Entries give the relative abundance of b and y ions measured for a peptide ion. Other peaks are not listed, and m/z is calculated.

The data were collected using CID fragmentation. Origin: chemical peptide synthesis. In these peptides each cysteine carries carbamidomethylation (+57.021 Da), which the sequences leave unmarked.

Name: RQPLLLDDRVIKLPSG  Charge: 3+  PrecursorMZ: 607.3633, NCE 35
248.156|0.1 (b4^2)
251.155|0.1 (y5^2)
260.124|29.6 (y3)
285.167|1.3 (b2)
304.698|0.4 (b5^2)
357.231|0.1 (y7^2)
361.240|0.2 (b6^2)
373.208|6.0 (y4)
382.220|0.1 (b3)
435.282|25.2 (y8^2)
476.267|0.4 (b8^2)
492.795|100.0 (y9^2)
495.304|2.5 (b4)
501.303|3.9 (y5)
550.309|1.5 (y10^2)
554.317|7.6 (b9^2)
614.387|1.2 (y6)
660.393|15.9 (b11^2)
663.393|0.7 (y12^2)
713.456|1.7 (y7)
721.472|1.8 (b6)
724.441|51.2 (b12^2)
768.461|9.2 (y14^2)
780.983|91.0 (b13^2)
829.509|1.2 (b14^2)
832.491|2.7 (y15^2)
836.499|78.3 (b7)
869.557|0.3 (y8)
951.526|9.4 (b8)
984.584|0.2 (y9)
1099.611|0.3 (y10)
1107.627|0.1 (b9)
1212.695|0.2 (y11)
1325.779|0.2 (y12)
1438.863|0.1 (y13)
1535.916|0.1 (y14)

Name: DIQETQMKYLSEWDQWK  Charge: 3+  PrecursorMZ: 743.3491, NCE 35
229.118|3.5 (b2)
333.192|15.8 (y2)
357.177|12.0 (b3)
381.682|3.9 (y5^2)
446.203|2.4 (y6^2)
461.251|14.4 (y3)
486.219|9.0 (b4)
489.719|24.5 (y7^2)
546.261|4.8 (y8^2)
569.266|12.3 (b9^2)
576.278|40.5 (y4)
587.267|17.2 (b5)
625.808|46.5 (b10^2)
627.793|11.3 (y9^2)
669.324|35.3 (b11^2)
715.326|47.5 (b6)
733.845|22.5 (b12^2)
762.357|72.8 (y5)
821.390|6.4 (y12^2)
826.885|15.8 (b13^2)
846.366|23.4 (b7)
871.914|35.1 (y13^2)
884.398|13.8 (b14^2)
891.400|39.5 (y6)
936.435|53.5 (y14^2)
974.461|15.9 (b8)
978.432|100.0 (y7)
1041.467|44.8 (b16^2)
1091.516|6.2 (y8)
1137.525|21.1 (b9)
1250.609|8.2 (b10)
1254.579|3.4 (y9)
1337.641|1.1 (b11)
1382.674|1.5 (y10)
1466.683|9.5 (b12)
1652.762|1.2 (b13)

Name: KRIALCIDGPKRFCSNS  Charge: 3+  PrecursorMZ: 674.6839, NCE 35
220.093|1.7 (y2)
235.166|3.1 (b4^2)
285.203|5.3 (b2)
307.125|1.6 (y3)
371.723|8.8 (b6^2)
385.666|5.5 (y6^2)
398.287|3.3 (b3)
428.265|5.1 (b7^2)
449.714|4.7 (y7^2)
467.155|4.2 (y4)
469.325|5.0 (b4)
485.779|25.7 (b8^2)
498.240|7.9 (y8^2)
514.289|4.1 (b9^2)
526.751|94.3 (y9^2)
562.816|4.5 (b10^2)
582.409|19.8 (b5)
584.264|18.1 (y10^2)
614.224|10.9 (y5)
626.863|16.3 (b11^2)
704.914|9.8 (b12^2)
742.439|6.4 (b6)
770.325|11.8 (y6)
777.364|10.3 (y13^2)
778.448|9.7 (b13^2)
812.882|12.6 (y14^2)
855.523|7.2 (b7)
858.463|7.2 (b14^2)
869.424|14.1 (y15^2)
898.420|9.6 (y7)
901.979|14.6 (b15^2)
947.475|31.4 (y16^2)
959.001|13.0 (b16^2)
970.550|100.0 (b8)
995.473|4.9 (y8)
1027.572|9.2 (b9)
1052.494|7.5 (y9)
1124.625|0.4 (b10)
1167.521|6.9 (y10)
1252.719|0.9 (b11)
1280.605|0.4 (y11)

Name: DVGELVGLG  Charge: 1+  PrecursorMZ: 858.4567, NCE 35
246.145|0.1 (y3)
272.124|0.2 (b3)
345.213|0.5 (y4)
401.167|0.9 (b4)
458.297|1.5 (y5)
514.251|6.2 (b5)
587.340|0.4 (y6)
613.319|28.9 (b6)
644.361|1.5 (y7)
670.341|12.1 (b7)
743.430|0.3 (y8)
783.425|100.0 (b8)

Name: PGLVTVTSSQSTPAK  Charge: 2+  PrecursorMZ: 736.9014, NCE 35
218.150|0.4 (y2)
268.166|19.3 (b3)
315.203|21.3 (y3)
367.234|23.9 (b4)
416.250|10.1 (y4)
468.282|11.3 (b5)
503.264|7.4 (y10^2)
503.282|7.4 (y5)
553.788|0.8 (y11^2)
567.350|15.7 (b6)
603.322|1.0 (y12^2)
631.341|7.2 (y6)
659.864|0.4 (y13^2)
668.398|9.2 (b7)
688.375|1.2 (y14^2)
718.373|29.8 (y7)
755.430|2.8 (b8)
805.405|38.2 (y8)
842.462|1.6 (b9)
906.453|100.0 (y9)
970.520|4.9 (b10)
1005.521|39.1 (y10)
1057.552|7.9 (b11)
1106.569|80.5 (y11)
1158.600|10.2 (b12)
1205.637|17.6 (y12)
1255.653|0.2 (b13)
1318.721|2.2 (y13)
1326.690|2.9 (b14)
1375.743|2.0 (y14)

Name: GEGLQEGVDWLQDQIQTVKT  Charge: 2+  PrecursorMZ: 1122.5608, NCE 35
347.229|3.3 (y3)
357.177|2.5 (b4)
448.277|19.2 (y4)
485.235|7.3 (b5)
576.335|27.7 (y5)
587.327|1.8 (y10^2)
614.278|10.3 (b6)
671.299|7.1 (b7)
680.367|1.9 (y11^2)
689.419|19.2 (y6)
770.368|27.4 (b8)
787.415|1.5 (y13^2)
817.478|29.0 (y7)
880.447|1.8 (y15^2)
885.395|42.5 (b9)
932.505|57.9 (y8)
1029.529|12.4 (y18^2)
1060.563|66.8 (y9)
1063.032|7.0 (b19^2)
1071.474|32.0 (b10)
1094.050|1.4 (y19^2)
1173.647|57.0 (y10)
1184.558|34.8 (b11)
1312.617|30.3 (b12)
1359.727|71.9 (y11)
1427.644|29.2 (b13)
1474.754|100.0 (y12)
1555.702|12.5 (b14)
1573.822|11.1 (y13)
1630.844|46.4 (y14)
1668.786|30.1 (b15)
1759.886|19.8 (y15)
1796.845|18.9 (b16)
1887.945|1.9 (y16)
1897.893|6.2 (b17)
1996.961|31.1 (b18)

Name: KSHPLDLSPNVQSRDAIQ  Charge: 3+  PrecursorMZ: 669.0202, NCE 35
216.134|0.4 (b2)
260.160|1.7 (y2)
282.169|0.2 (b5^2)
331.198|0.9 (y3)
345.182|0.2 (y6^2)
353.193|1.3 (b3)
396.224|1.0 (b7^2)
409.212|0.9 (y7^2)
439.740|1.7 (b8^2)
446.225|0.5 (y4)
450.246|0.8 (b4)
458.746|0.7 (y8^2)
488.267|0.5 (b9^2)
545.288|3.4 (b10^2)
563.330|1.2 (b5)
564.294|7.5 (y10^2)
594.822|11.5 (b11^2)
602.326|2.8 (y5)
607.810|2.3 (y11^2)
658.852|5.7 (b12^2)
678.357|1.7 (b6)
689.358|4.0 (y6)
702.367|2.0 (b13^2)
721.865|1.0 (y13^2)
778.407|0.3 (y14^2)
780.418|2.2 (b14^2)
791.441|1.7 (b7)
817.416|6.6 (y7)
826.934|2.2 (y15^2)
837.932|3.1 (b15^2)
873.450|19.3 (b16^2)
878.473|5.9 (b8)
895.463|2.0 (y16^2)
916.485|3.8 (y8)
929.992|100.0 (b17^2)
938.979|5.8 (y17^2)
975.526|0.2 (b9)
1030.528|0.3 (y9)
1089.569|0.8 (b10)
1127.580|0.9 (y10)
1188.637|0.6 (b11)
1214.612|0.1 (y11)
1316.696|0.1 (b12)
1327.696|0.1 (y12)
1555.807|0.1 (y14)

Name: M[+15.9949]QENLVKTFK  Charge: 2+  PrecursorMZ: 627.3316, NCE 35
276.101|33.5 (b2)
294.181|30.7 (y2)
368.242|2.3 (y6^2)
395.229|86.2 (y3)
405.144|33.5 (b3)
425.263|3.5 (y7^2)
430.221|1.6 (b7^2)
480.745|9.5 (b8^2)
489.785|6.5 (y8^2)
519.187|25.4 (b4)
523.324|85.7 (y4)
553.814|9.2 (y9^2)
554.279|16.1 (b9^2)
622.392|8.1 (y5)
632.271|18.4 (b5)
731.339|43.1 (b6)
735.476|32.3 (y6)
849.519|80.8 (y7)
859.434|11.5 (b7)
960.482|35.6 (b8)
978.562|100.0 (y8)
1106.620|9.1 (y9)
1107.550|36.4 (b9)

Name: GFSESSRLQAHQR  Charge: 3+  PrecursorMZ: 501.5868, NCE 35
152.092|0.1 (y2^2)
175.119|0.7 (y1)
205.097|6.2 (b2)
220.622|0.8 (y3^2)
256.140|1.0 (y4^2)
292.129|2.8 (b3)
303.178|1.5 (y2)
320.170|0.3 (y5^2)
376.172|0.6 (b7^2)
376.712|0.9 (y6^2)
440.236|3.4 (y3)
454.762|2.5 (y7^2)
496.743|0.3 (b9^2)
498.278|0.4 (y8^2)
508.204|0.2 (b5)
511.274|3.3 (y4)
532.262|1.1 (b10^2)
541.794|58.7 (y9^2)
600.791|2.2 (b11^2)
606.316|30.6 (y10^2)
639.332|1.2 (y5)
649.832|100.0 (y11^2)
664.821|0.7 (b12^2)
723.366|1.6 (y12^2)
751.337|0.4 (b7)
752.416|1.3 (y6)
864.421|0.1 (b8)
908.517|0.1 (y7)
992.480|0.3 (b9)
995.549|0.1 (y8)
1063.517|0.2 (b10)